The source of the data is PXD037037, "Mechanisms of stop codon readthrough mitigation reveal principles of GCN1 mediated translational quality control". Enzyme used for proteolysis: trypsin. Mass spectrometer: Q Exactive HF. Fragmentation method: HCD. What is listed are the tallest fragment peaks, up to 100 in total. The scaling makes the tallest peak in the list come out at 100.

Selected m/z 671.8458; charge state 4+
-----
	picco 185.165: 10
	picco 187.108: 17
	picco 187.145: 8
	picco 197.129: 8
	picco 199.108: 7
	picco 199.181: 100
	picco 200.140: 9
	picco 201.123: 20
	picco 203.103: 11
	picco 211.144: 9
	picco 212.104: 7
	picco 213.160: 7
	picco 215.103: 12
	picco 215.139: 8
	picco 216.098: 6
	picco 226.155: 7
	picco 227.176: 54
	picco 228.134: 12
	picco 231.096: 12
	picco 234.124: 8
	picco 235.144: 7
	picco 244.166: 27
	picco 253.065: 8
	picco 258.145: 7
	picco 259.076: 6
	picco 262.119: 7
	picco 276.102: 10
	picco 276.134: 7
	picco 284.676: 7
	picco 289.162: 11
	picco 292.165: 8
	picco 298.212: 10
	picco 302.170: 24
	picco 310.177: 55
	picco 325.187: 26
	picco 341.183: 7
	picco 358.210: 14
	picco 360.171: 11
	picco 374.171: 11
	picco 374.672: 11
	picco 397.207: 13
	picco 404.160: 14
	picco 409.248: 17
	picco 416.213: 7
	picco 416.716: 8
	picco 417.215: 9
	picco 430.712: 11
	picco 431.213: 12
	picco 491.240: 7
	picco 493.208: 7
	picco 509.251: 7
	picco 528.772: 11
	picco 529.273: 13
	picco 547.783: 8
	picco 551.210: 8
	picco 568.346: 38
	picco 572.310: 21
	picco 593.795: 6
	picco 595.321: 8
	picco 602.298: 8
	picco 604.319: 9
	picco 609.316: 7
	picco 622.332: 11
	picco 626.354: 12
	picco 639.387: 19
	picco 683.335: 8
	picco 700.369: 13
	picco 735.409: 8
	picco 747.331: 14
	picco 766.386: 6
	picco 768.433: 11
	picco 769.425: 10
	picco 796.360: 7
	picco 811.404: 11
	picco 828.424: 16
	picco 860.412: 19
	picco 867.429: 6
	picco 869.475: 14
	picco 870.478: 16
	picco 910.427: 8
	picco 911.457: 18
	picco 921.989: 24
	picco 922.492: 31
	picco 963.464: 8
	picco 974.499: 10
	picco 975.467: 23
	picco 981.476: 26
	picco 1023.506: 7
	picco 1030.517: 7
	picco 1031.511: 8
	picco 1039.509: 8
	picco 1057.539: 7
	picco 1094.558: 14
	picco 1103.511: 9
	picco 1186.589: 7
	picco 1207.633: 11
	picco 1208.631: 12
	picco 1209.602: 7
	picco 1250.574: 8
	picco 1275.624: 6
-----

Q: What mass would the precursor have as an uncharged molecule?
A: 2683.354 Da [(m/z − 1.00728) × 4].

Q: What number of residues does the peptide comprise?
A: Residue count: 23.

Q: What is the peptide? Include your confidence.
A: LLATQAHLGSTNLNFQM[+15.9949]QQYVYK
Confidence: confident

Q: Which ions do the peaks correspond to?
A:
- 199.181: a2
- 227.176: b2
- 258.145: int LGS
- 292.165: y2-H2O
- 298.212: b3
- 310.177: y2
- 404.160: int QM[+15.9949]Q
- 409.248: y3
- 416.213: int STNL
- 572.310: y4
- 595.321: b12-H2O²⁺
- 604.319: b12²⁺
- 683.335: y5-NH3
- 700.369: y5
- 735.409: b7
- 811.404: y6-NH3
- 828.424: y6
- 910.427: y15-NH3²⁺
- 911.457: y7-CH4SO
- 975.467: y7
- 1103.511: y8
- 1186.589: y9-CH4SO
- 1207.633: b12
- 1208.631: b12 M+1
- 1250.574: y9

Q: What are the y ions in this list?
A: y2, y3, y4, y5, y6, y7, y8 and y9.

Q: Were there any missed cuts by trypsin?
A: No.